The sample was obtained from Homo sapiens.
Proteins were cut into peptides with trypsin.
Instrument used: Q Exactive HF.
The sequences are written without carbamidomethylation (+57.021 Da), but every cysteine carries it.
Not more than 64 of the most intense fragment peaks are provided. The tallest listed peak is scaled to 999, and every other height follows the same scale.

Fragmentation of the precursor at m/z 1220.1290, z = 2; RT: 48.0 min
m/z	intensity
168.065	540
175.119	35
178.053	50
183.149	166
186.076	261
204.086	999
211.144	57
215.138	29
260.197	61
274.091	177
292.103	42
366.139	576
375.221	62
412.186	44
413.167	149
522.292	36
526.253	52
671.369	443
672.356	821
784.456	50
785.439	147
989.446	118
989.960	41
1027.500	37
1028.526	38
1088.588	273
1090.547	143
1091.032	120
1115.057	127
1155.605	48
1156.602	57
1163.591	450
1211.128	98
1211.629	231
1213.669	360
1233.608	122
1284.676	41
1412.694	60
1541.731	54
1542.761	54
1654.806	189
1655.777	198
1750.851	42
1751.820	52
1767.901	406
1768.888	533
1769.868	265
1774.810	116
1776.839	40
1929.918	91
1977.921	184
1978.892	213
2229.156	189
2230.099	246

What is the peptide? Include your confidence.
LPPTTTCQQQKEELLPAQ(+0.98)DIK
Confidence in the match: very likely

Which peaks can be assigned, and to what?
183.149	a2
211.144	b2
260.197	y2
375.221	y3
413.167	internal PAQ(+0.98)D
526.253	internal PAQ(+0.98)DI
672.356	y6
785.439	y7
1027.500	b9
1090.547	b19++
1115.057	y19++
1156.602	y10
1163.591	y20++
1211.128	precursor-H2O++
1211.629	precursor-NH3++
1412.694	b12
1541.731	b13
1654.806	b14
1750.851	b15-NH3
1767.901	b15

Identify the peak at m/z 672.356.
m/z 672.356: y6, the last 6 residues (PAQDIK), charge 1+.

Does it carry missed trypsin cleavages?
1, on the C-terminal side of K11.

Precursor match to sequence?
The calculated m/z equals 1220.1254; accordingly, the error equals +2.9 ppm.